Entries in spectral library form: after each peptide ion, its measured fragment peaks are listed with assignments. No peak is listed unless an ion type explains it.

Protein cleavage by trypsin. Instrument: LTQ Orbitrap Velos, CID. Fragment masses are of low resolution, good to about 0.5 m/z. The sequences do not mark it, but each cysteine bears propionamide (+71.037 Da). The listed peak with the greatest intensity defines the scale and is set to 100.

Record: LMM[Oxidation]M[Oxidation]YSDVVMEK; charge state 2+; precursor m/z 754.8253
276.15;2 (y2)
392.20;3 (b3)
407.19;13 (y3)
408.25;2 (y3 13C)
506.27;14 (y4)
507.35;2 (y4 13C)
539.37;3 (b4)
605.46;6 (y5)
606.50;2 (y5 13C)
633.00;100 (y10++)
674.33;3 (a5)
698.48;25 (y11++)
702.33;7 (b5)
720.45;6 (y6)
721.57;2 (y6 13C)
807.44;22 (y7)
808.48;8 (y7 13C)
904.45;4 (b7)
970.48;18 (y8)
971.56;10 (y8 13C)
985.40;3 (b8-H2O)
1003.51;6 (b8)
1004.48;4 (b8 13C)
1084.63;3 (b9-H2O)
1102.54;12 (b9)
1103.52;5 (b9 13C)
1117.55;17 (y9)
1118.58;11 (y9 13C)
1233.50;4 (b10)
1234.53;3 (b10 13C)
1264.57;11 (y10)
1265.57;6 (y10 13C)
1362.71;3 (b11)
1363.63;2 (b11 13C)
Probability: 99%

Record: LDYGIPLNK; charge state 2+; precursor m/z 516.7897
201.06;3 (a2)
229.05;12 (b2)
392.19;7 (b3)
402.82;23 (y7++)
431.15;7 (b4-H2O)
449.25;9 (b4)
450.27;1 (b4 13C)
454.31;4 (y4-NH3)
471.30;100 (y4)
472.30;14 (y4 13C)
507.87;15 (p-H2O++)
534.30;8 (a5)
544.26;9 (b5-H2O)
562.29;59 (b5)
563.31;9 (b5 13C)
584.43;7 (y5)
585.42;1 (y5 13C)
641.43;25 (y6)
642.46;5 (y6 13C)
804.51;47 (y7)
805.50;12 (y7 13C)
886.59;2 (b8)
919.51;5 (y8)
920.56;1 (y8 13C)
Probability: 99%

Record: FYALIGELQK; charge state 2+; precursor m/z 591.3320
283.10;22 (a2)
311.15;20 (b2)
382.16;28 (b3)
467.26;15 (a4)
495.26;44 (b4)
574.37;100 (y5)
582.40;41 (p-H2O++)
608.41;31 (b5)
647.39;38 (b6-H2O)
648.38;14 (b6-H2O 13C)
665.35;20 (b6)
687.47;69 (y6)
800.55;30 (y7)
871.54;75 (y8)
Probability: 99%

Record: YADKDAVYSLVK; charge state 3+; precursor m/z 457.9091
207.07;11 (a2)
235.08;10 (b2)
246.20;3 (y2)
305.28;27 (y5++)
332.78;9 (b6++)
354.85;8 (y6++)
359.39;15 (y3)
360.23;3 (y3 13C)
382.31;21 (b7++)
446.27;38 (y4)
447.25;12 (y4 13C)
569.51;95 (y10++)
593.32;4 (b5)
605.01;55 (y11++)
609.41;100 (y5)
610.43;26 (y5 13C)
664.33;33 (b6)
665.38;9 (b6 13C)
708.54;8 (y6)
763.42;23 (b7)
764.44;7 (b7 13C)
Probability: 99%

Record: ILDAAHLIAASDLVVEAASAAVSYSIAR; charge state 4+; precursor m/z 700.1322
246.05;13 (y2)
359.23;28 (y3)
446.24;41 (y4)
609.30;100 (y5)
610.29;40 (y5 13C)
652.77;33 (b13++)
678.34;17 (y6-H2O)
747.69;13 (y15++)
752.15;58 (b15++)
795.42;81 (y7)
796.54;25 (y7 13C)
816.46;53 (b16++)
852.09;80 (b17++)
858.01;22 (y26+++)
866.44;53 (y8)
867.47;17 (y8 13C)
887.72;52 (b18++)
922.16;34 (b19-H2O++)
957.69;27 (b20-H2O++)
966.76;16 (b20++)
1002.28;37 (b21++)
1024.56;20 (y10)
1051.79;20 (b22++)
1086.13;17 (b23-H2O++)
1191.68;16 (b12)
Probability: 99%